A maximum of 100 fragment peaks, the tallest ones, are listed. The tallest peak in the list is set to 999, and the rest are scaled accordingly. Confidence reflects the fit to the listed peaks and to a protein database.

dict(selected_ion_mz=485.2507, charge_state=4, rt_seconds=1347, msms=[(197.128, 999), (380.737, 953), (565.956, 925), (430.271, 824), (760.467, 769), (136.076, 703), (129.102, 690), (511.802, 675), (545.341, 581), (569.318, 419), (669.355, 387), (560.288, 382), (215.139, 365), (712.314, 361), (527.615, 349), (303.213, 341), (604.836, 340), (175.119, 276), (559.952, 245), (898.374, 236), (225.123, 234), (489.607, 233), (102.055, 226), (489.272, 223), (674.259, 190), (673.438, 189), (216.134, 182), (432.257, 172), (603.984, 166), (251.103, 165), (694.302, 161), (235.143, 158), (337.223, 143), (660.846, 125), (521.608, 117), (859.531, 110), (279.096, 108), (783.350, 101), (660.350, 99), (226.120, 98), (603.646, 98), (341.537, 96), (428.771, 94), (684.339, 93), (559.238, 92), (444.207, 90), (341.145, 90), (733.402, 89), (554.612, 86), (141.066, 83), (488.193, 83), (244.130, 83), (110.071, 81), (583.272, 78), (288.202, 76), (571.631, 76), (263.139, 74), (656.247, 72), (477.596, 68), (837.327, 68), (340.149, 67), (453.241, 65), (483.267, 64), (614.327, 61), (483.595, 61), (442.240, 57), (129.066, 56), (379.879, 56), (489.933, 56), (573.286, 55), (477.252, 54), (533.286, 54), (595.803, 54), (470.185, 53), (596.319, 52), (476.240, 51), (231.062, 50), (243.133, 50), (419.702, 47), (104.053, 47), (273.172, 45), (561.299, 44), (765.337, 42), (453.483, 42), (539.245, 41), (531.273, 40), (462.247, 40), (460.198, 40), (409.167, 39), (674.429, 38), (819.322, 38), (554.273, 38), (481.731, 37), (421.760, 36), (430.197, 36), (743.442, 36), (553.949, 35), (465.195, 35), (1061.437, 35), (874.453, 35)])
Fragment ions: 380.737 y6(2+), 565.956 y14(3+), 430.271 y7(2+), 760.467 y6, 136.076 immonium Y, 511.802 y8(2+), 545.341 y4, 569.318 y9(2+), 669.355 y11(2+), 215.139 a2, 712.314 b6-H2O, 527.615 y13(3+), 303.213 y2, 604.836 y10(2+), 175.119 y1, 898.374 b8-H2O, 225.123 b2-H2O, 489.607 y12(3+)+i, 102.055 a1, 489.272 y12(3+), 673.438 y5, 216.134 int(SK), 432.257 y3, 603.984 y15(3+)+i, 251.103 int(DY-CO), 235.143 int(YV-CO), 337.223 y5(2+), 660.846 y11-NH3(2+), 859.531 y7, 279.096 int(DY), 783.350 b7-H2O, 660.350 y11-H2O(2+), 603.646 y15(3+), 341.537 y8(3+), 444.207 int(DKEA), 733.402 y12(2+), 244.130 int(DK), 583.272 b5-H2O, 263.139 int(YV), 340.149 b3-H2O, 379.879 y9(3+), 596.319 y10-NH3(2+), 231.062 int(DD), 243.133 b2, 273.172 y4(2+), 421.760 y7-NH3(2+), 743.442 y6-NH3, 465.195 int(DYVS), 1061.437 b9-H2O
Sequence: ELDDKEADYVSKLEKR
Match confidence: very strong
Competing matches: none
Mods: none
Calculated monoisotopic mass: 1936.9742 Da
Mass error: -0.3 ppm
Intensity explained: 69%
Bonds covered: 15 of 15
Protein match: Non-specific serine/threonine protein kinase (Amuc_1769, B2UMN1)
Position in protein: 120-135
Protein's organism: Akkermansia muciniphila
Order not fixed by the main ion series: none

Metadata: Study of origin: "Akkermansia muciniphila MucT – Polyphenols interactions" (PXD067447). The sample originates from Akkermansia muciniphila ATCC BAA-835. Conditions of this sample: strain: MucT (ATCC BAA-835); material: cells; medium: basal medium; treatment: vehicle control; time: 21 h. The peptides result from digestion with trypsin. The fragmentation method was HCD, and the measurements were made on Orbitrap Exploris 480.